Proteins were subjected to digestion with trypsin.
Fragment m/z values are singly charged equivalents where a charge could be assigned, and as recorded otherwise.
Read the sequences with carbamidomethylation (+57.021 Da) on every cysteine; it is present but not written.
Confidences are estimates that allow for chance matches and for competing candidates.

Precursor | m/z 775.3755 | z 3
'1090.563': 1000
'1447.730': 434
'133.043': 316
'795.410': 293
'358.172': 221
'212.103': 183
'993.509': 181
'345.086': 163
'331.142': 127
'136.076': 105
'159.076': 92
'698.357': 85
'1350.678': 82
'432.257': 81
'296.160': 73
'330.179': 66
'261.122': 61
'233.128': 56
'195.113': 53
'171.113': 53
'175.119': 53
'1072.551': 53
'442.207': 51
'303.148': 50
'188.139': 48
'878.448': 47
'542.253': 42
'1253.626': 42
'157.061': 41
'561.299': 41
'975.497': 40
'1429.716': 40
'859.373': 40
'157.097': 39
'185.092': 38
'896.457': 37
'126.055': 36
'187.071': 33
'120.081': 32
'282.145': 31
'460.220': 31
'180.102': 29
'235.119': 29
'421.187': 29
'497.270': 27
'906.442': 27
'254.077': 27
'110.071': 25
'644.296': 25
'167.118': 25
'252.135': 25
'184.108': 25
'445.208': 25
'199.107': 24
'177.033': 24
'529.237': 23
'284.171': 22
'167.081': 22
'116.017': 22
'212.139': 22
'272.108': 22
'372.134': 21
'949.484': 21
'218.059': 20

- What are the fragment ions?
  y1 175.119
y4 432.257
y5 561.299
y6 698.357
y7 795.410
y8 896.457
y9 993.509
y10 1090.563
y11 1253.626
y12 1350.678
y13 1447.730
b2 171.113
b3 331.142
y8-H2O 878.448
y9-H2O 975.497
y10-H2O 1072.551
y13-H2O 1429.716
b8-H2O 859.373
a3 303.148
internal GV 157.097
internal EG-CO 159.076
internal SP-H2O 167.081
internal PP-CO 167.118
internal PN-CO 184.108
internal SP 185.092
internal EG 187.071
internal PP 195.113
internal PT 199.107
internal PN 212.103
internal GC 218.059
internal PY-CO 233.128
internal PH 235.119
internal PY 261.122
internal SPP 282.145
internal PPT 296.160
internal CPN 372.134
internal SPPY 445.208
internal PNFT 460.220
immonium H 110.071
immonium F 120.081
immonium C(cam) 133.043
immonium Y 136.076

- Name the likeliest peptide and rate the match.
  LGCPNFTSPPYPPTPHEGVTR
Match confidence: high, 99%
Alternatives: nothing close

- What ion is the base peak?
  The ion at m/z 1090.563 is y10, corresponding to the last 10 residues (PPTPHEGVTR), charge 1+.

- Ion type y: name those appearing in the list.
  y1, y4, y5, y6, y7, y8, y9, y10, y11, y12 and y13.

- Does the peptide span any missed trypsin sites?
  No site was missed.

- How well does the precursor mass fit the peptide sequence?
  The theoretical m/z is 775.3758, which gives an error of -0.4 ppm.